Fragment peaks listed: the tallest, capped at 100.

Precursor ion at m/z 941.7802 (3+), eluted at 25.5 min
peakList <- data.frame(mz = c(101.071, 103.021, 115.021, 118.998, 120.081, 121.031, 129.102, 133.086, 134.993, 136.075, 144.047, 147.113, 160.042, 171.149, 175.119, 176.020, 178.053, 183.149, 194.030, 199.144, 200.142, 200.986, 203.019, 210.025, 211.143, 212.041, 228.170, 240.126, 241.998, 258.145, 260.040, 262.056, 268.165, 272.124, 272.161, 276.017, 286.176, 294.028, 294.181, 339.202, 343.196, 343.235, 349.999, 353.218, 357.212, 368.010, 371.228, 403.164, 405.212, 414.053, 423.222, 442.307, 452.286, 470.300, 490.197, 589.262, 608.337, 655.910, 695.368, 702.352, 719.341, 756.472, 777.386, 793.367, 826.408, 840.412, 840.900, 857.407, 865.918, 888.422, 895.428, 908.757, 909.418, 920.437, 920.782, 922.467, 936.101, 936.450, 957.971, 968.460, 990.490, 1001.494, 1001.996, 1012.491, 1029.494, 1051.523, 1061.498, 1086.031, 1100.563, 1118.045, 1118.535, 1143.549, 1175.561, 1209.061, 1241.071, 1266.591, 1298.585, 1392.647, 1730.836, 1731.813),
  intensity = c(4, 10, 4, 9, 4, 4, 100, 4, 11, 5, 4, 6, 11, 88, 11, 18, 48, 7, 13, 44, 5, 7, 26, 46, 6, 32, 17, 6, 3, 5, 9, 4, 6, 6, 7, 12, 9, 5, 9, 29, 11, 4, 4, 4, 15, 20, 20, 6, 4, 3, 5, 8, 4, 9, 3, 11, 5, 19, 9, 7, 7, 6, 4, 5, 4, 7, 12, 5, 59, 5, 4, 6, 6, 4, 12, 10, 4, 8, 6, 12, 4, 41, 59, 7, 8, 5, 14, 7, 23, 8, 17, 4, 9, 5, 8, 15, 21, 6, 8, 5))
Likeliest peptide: VKDMDLWEQQEEERITTM[Oxidation]QLER
Probability: 0.90
Modifications: oxidation on M18; Error: -1.0 ppm; Intensity explained: 15%; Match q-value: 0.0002; Protein's organism: Mus musculus; Neutral mass: 2822.319 Da; Residues whose order the peaks leave open: E8-E21
Peak labels: {"y20^2+": 1298.585, "b2": 228.170, "y20-CH4SO^2+": 1266.591, "y16^2+": 1061.498, "y15^2+": 968.460, "b5": 589.262, "y1": 175.119, "b3": 343.196, "y18^2+": 1175.561, "y16-CH4SO^2+": 1029.494, "y19^2+": 1241.071, "y17^2+": 1118.045, "y17-CH4SO^2+": 1086.031, "b6": 702.352, "y21^3+": 908.757, "b2-NH3": 211.143, "b7": 888.422, "y14-NH3^2+": 895.428, "Q immonium": 101.071, "p-NH3^3+": 936.101, "y18-CH4SO^2+": 1143.549, "y8-NH3": 990.490}

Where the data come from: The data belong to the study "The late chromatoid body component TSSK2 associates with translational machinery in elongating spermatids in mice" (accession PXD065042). Taxon: Mus musculus. The sample: strain: C57BL/6; material: testis lysate; treatment: anti-TSSK2 immunoprecipitation; extract: co-immunoprecipitation on Protein G beads. The proteins underwent trypsin digestion. Acquisition details: instrument Q Exactive HF, fragmentation HCD.